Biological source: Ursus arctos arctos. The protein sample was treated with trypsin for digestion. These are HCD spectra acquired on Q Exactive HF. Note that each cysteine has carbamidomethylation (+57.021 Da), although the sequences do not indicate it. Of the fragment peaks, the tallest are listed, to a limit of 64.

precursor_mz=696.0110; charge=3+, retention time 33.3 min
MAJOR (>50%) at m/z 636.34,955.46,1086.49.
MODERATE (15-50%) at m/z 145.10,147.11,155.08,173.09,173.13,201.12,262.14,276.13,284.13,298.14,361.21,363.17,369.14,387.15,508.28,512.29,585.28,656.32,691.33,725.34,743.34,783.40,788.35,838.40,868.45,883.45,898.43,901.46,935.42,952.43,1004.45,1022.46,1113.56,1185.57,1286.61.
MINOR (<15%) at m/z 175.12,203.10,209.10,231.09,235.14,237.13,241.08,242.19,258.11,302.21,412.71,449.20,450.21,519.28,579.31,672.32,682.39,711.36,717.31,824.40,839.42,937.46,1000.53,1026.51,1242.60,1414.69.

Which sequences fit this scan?
  ATEEQLKTVMGDFGAFVDK	99%

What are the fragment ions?
mz,ion
145.10,a2
147.11,y1
155.08,b2-H2O
173.09,b2
242.19,internal LK
258.11,internal EQ
262.14,y2
276.13,internal FGA
284.13,b3-H2O
361.21,y3
369.14,internal EEQ-H2O
387.15,internal EEQ
508.28,y4
579.31,y5
636.34,y6
672.32,b6
783.40,y7
883.45,b8-H2O
898.43,y8
901.46,b8
955.46,y9
1000.53,b9
1086.49,y10
1113.56,b10-H2O
1185.57,y11
1286.61,y12
Probable second peptide in the scan: SLYHSEAFSINFGDTEAAK [z=3] - b2 201.12, y5 519.28, y7 691.33, b7 788.35, y8 838.40, y9 952.43, b9 1022.46